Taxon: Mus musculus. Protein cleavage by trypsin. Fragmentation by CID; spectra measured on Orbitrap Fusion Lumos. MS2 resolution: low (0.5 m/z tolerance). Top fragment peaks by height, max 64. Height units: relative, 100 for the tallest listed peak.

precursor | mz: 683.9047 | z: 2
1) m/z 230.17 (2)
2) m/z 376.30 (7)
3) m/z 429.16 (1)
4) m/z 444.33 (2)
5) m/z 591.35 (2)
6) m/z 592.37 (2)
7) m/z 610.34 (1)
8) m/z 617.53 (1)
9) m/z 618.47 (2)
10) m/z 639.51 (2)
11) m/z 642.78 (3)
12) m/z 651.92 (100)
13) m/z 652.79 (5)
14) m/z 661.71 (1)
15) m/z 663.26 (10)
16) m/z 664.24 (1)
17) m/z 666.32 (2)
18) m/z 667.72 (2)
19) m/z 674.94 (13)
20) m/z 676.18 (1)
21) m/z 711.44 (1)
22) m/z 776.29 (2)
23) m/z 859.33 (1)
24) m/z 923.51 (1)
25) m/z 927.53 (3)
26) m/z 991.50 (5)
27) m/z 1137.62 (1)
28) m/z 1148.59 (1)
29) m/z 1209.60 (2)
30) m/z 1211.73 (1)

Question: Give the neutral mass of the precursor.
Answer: Evaluating 2 × (m/z − 1.00728) gives 1365.795 Da.

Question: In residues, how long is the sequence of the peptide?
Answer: Its length is 8 residues.

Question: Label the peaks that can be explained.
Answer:
376.30  y_1
592.37  y_3
663.26  y_4
444.33  b_2
591.35  b_3
991.50  b_7
674.94  prec-H2O++
664.24  y_4 M+1

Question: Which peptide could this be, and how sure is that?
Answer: [+229.1629]-TIM[+15.9949]LATDK[+229.1629]
Probability correct: 99%